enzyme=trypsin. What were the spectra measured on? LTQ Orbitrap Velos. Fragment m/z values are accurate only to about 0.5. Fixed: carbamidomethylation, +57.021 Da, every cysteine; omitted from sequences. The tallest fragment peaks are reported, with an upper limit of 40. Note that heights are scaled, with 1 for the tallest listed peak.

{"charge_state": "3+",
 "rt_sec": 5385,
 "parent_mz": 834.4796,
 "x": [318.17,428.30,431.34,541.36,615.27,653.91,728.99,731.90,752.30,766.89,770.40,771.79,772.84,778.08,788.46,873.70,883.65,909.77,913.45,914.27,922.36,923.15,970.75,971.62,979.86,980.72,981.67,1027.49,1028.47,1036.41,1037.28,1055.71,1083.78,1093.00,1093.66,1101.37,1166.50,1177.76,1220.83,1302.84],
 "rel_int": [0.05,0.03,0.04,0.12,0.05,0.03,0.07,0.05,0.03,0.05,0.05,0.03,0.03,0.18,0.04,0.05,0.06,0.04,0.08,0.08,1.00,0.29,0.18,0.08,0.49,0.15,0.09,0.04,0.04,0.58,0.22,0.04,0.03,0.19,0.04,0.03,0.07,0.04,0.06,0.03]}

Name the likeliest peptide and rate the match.
GLFIIDPNGIIKHLSINDLPVGR
Conf.: secure, 99%

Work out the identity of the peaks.
b3 at 318.17; y4 at 428.30; b4 at 431.34; y5 at 541.36; y17^3+ at 615.27; y20^3+ at 728.99; y7 at 770.40; y21^3+ at 778.08; y16^2+ at 873.70; y8 at 883.65; y17^2+ at 922.36; y9 at 970.75; y9 iso1 at 971.62; y18^2+ at 979.86; y19^2+ at 1036.41; y10 at 1083.78; y20^2+ at 1093.00; y21^2+ at 1166.50; y11 at 1220.83